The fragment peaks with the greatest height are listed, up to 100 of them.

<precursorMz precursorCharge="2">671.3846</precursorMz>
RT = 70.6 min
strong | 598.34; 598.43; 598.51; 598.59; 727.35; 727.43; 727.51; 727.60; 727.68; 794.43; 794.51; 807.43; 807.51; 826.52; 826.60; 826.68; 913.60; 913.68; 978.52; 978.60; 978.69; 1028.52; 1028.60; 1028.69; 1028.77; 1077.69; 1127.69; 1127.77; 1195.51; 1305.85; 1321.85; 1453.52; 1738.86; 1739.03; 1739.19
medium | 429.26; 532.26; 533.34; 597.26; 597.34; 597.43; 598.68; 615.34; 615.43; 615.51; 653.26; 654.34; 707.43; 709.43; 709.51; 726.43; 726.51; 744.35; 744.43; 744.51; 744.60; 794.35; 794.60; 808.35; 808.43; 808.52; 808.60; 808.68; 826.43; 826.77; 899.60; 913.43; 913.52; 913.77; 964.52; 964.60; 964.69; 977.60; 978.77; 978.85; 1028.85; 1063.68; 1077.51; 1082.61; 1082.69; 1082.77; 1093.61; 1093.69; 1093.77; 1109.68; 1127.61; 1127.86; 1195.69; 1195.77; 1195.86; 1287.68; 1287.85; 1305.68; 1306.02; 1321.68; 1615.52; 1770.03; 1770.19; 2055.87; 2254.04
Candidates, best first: {"LTVDSVEPQIIK": "highly likely"}
Intensity explained: 21%; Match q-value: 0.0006; Source protein: Pyruvate kinase (pyk, A0AAE2JT26); Protein positions: 143-154; Termini: one end was not made by the enzyme
Ion assignments: 598.43 [y5]; 727.51 [y6]; 826.60 [y7]; 913.68 [y8]; 1028.69 [y9]; 1127.69 [y10]; 429.26 [b4]; 615.43 [b6]; 744.43 [b7]; 1082.69 [b10]; 1195.51 [b11]; 709.43 [y6-H2O]; 1109.68 [y10-H2O]; 597.34 [b6-H2O]; 726.43 [b7-H2O]

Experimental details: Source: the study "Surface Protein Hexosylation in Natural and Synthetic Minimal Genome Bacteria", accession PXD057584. Organisms in this study: Mycoplasmoides genitalium G37 and Mycoplasma mycoides subsp. capri str. GM12. Conditions of this sample: strain: JCVI-Syn3A; material: membrane-enriched cell fraction; genotype: synthetic minimal genome; medium: SP4 medium with 3 mg/mL maltose; time: stationary phase; extract: trypsin/Lys-C digest, C18 cleanup. The digestion used trypsin. Tandem mass spectra were obtained on LTQ Orbitrap Velos Pro. Fragments were measured at unit resolution, so match them within 0.5 m/z.